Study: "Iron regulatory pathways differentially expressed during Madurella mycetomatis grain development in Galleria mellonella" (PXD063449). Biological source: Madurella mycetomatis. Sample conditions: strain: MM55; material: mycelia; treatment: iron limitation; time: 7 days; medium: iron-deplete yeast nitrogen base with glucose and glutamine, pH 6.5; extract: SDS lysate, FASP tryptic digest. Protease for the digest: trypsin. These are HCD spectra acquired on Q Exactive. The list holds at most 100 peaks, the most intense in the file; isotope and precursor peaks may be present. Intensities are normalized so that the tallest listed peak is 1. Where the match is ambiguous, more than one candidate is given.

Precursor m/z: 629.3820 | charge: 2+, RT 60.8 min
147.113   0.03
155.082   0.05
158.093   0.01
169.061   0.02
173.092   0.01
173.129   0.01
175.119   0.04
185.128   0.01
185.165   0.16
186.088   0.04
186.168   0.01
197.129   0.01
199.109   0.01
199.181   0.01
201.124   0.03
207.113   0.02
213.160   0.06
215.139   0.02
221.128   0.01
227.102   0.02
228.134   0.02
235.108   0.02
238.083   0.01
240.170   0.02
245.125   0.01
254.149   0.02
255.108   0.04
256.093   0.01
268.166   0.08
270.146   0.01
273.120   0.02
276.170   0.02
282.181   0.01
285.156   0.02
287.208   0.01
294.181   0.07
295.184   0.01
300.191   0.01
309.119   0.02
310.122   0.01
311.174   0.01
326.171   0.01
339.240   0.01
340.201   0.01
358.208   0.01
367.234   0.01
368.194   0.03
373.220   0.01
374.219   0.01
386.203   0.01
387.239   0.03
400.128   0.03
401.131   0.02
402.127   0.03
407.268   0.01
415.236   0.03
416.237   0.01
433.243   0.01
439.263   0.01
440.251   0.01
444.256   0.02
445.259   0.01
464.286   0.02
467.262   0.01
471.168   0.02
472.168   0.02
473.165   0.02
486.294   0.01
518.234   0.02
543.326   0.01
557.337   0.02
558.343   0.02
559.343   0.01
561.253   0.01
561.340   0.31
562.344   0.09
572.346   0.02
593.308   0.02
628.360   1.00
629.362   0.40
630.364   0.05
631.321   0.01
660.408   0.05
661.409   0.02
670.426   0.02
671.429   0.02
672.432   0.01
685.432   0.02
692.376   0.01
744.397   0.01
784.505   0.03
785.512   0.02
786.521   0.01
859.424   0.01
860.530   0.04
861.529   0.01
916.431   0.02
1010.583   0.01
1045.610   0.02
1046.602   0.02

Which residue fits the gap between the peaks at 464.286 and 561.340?
That is a gap of 97.054, so it matches proline (P) (residue mass 97.053).

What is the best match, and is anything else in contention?
IVGQSIVPGIFK
Est. probability: 99%

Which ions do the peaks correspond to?
147.11 y(1)
185.17 a(2)
186.17 a(2) isotope
213.16 b(2)
254.15 int. VPG
255.11 int. GQS-H2O
268.17 int. PGI
273.12 int. GQS
276.17 y(2)-H2O
282.18 int. SIV-H2O
285.16 int. VGQ
294.18 y(2)
295.18 y(2) isotope
300.19 int. SIV
367.23 int. IVPG
386.20 int. GQSI
407.27 y(3)
415.24 int. PGIF
416.24 int. PGIF isotope
464.29 y(4)
467.26 b(5)-H2O
561.34 y(5)
562.34 y(5) isotope
660.41 y(6)
661.41 y(6) isotope
860.53 y(8)
861.53 y(8) isotope
1045.61 y(10)

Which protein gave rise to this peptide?
Clustered mitochondria protein homolog (CLU1, A0A175VY37), residues 475 to 486.

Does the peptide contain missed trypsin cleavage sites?
Zero.

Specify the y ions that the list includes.
y1, y2, y3, y4, y5, y6, y8 and y10.